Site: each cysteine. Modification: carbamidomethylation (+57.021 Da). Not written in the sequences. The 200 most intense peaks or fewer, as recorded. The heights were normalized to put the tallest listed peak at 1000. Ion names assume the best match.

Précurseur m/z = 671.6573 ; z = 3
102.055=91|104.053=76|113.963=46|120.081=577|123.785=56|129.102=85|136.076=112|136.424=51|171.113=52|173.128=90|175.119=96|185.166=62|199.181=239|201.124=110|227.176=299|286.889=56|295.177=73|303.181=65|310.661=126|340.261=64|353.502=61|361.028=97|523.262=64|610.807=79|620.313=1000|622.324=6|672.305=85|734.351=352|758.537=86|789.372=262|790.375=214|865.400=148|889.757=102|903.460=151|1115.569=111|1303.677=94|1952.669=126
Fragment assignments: 175.119 y1, 303.181 y3, 523.262 y5, 620.313 y6, 310.661 y6^2, 734.351 y7, 865.400 y8, 201.124 a2, 104.053 immonium M, 120.081 immonium F, 136.076 immonium Y
First choice: LDPTCSIFITMNPGYAGR, fairly high
Elemental formula: C88H137N23O27S2
Mass error: +0.2 ppm
Explained intensity: 50%
Cleavages seen: 6 of 17
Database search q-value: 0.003
Organism: Drosophila melanogaster

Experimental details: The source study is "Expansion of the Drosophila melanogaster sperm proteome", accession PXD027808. Material from Drosophila melanogaster was analysed. Recorded for this sample: strain: w1118; material: sperm from seminal vesicles; time: 7 days old; medium: cornmeal medium. The protein sample was treated with trypsin for digestion. The mass spectrometer used for acquisition was Q Exactive.